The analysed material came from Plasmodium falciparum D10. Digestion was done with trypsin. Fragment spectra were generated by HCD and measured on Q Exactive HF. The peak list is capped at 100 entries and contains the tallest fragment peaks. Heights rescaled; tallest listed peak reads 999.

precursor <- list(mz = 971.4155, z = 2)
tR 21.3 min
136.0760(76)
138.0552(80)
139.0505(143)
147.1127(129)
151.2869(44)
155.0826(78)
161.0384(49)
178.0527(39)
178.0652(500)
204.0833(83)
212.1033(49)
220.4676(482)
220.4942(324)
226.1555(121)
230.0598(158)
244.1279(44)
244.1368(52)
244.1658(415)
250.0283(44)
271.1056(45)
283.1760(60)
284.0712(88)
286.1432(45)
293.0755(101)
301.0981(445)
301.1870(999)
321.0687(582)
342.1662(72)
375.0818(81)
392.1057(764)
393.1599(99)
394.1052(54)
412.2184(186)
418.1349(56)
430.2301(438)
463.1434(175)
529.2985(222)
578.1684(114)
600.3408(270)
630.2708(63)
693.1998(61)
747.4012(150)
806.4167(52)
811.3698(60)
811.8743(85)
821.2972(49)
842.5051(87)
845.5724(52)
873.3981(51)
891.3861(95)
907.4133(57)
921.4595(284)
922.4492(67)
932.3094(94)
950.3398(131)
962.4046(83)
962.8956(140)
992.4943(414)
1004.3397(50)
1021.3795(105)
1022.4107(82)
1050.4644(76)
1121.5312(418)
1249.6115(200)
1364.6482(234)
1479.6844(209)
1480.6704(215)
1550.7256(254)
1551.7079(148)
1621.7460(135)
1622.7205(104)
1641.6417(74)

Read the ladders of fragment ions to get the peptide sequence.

With m/z 971.4155 and charge 2+, the precursor has a neutral mass of 1940.816 Da.

The y ladder begins at 19.018 (water plus a proton) and is read from the C-terminus:
y1 147.1127: +128.0949 = K
y2 244.1658: +97.0531 = P
y3 301.1870: +57.0212 = G
y4 430.2301: +129.0431 = E
y5 529.2985: +99.0684 = V
y6 600.3408: +71.0423 = A
y7 747.4012: +147.0604 = F
y? 921.4595: +174.0583 = tentatively S + S
y? 992.4943: +71.0348 = A
y? 1121.5312: +129.0369 = E
y? 1249.6115: +128.0803 = K
y? 1364.6482: +115.0367 = D
y? 1479.6844: +115.0362 = D
y? 1550.7256: +71.0412 = A
y? 1621.7460: +71.0204 = A
Between the last y ion and the whole peptide (MH+): 320.08 = tentatively C(+57.02) + C(+57.02)

b ions read from the N-terminal end; the starting point is a proton (1.007):
b2 321.0687: +320.0614 = tentatively C(+57.02) + C(+57.02)
b3 392.1057: +71.0370 = A
b4 463.1434: +71.0377 = A
b5 578.1684: +115.0250 = D
b6 693.1998: +115.0314 = D
b7 821.2972: +128.0974 = K
b8 950.3398: +129.0426 = E
b9 1021.3795: +71.0397 = A
b? 1641.6417: +620.2622 = a gap that this step does not resolve
Spacing between the final b ion and MH+ minus water: 282.17 = a gap that this step does not resolve

Combined: [320.0614 Da]AADDKEA[174.0583 Da]FAVEGPK. These steps give only the mass of each gap.

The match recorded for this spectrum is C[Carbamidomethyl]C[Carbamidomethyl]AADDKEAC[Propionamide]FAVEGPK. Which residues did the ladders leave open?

320.0614 = C[Carbamidomethyl]C[Carbamidomethyl] (calculated 320.061)
174.0583 = C[Propionamide] (calculated 174.046)
Total: 1940.807 Da calculated, 1940.816 Da from the precursor.

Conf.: highly likely, 90%
Peak annotations: y1+ = 147.1127 | internal GP = 155.0826 | y2-H2O+ = 226.1555 | internal DK = 244.1279 | y2+ = 244.1658 | y3-H2O+ = 283.1760 | a2+ = 293.0755 | y3+ = 301.1870 | b2+ = 321.0687 | b3+ = 392.1057 | internal AC[Propionamide]F = 393.1599 | y4-H2O+ = 412.2184 | y4+ = 430.2301 | b4+ = 463.1434 | y5+ = 529.2985 | b5+ = 578.1684 | y6+ = 600.3408 | b6+ = 693.1998 | y7+ = 747.4012 | y15++ = 811.3698 | y15++ isotope = 811.8743 | b7+ = 821.2972 | y16++ = 891.3861 | y8+ = 921.4595 | b8-H2O+ = 932.3094 | b8+ = 950.3398 | precursor-H2O++ = 962.4046 | precursor-NH3++ = 962.8956 | y9+ = 992.4943 | b9-NH3+ = 1004.3397 | b9+ = 1021.3795 | y10+ = 1121.5312 | y11+ = 1249.6115 | y12+ = 1364.6482 | y13+ = 1479.6844 | y14+ = 1550.7256 | y15+ = 1621.7460 | b14+ = 1641.6417